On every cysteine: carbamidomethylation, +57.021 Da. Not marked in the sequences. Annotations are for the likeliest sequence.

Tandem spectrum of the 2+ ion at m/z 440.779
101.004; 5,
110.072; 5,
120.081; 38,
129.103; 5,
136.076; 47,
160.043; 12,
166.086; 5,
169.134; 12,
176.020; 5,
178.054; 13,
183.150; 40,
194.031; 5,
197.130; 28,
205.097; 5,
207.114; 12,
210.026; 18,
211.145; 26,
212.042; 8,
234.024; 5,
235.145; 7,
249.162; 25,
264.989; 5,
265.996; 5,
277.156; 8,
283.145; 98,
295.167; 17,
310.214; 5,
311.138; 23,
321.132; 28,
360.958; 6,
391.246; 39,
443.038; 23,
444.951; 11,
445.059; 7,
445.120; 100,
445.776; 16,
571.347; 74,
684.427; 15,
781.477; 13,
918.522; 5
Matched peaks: 571.347 y5, 684.427 y6, 781.477 y7, 391.246 y7(2+), 197.130 b2, 310.214 b3, 169.134 a2
Plausible peptides:
1) VPLPVDKL | low, 40%
2) something unlisted | low, 60%
Observed mass: 879.543 Da

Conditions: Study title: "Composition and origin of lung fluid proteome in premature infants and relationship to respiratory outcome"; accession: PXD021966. Taxonomy: Homo sapiens. Recorded for this sample: material: tracheal aspirate; clinical group: intubated premature infant with lung injury. Enzyme: trypsin. MS instrument: Q Exactive | fragmentation: HCD.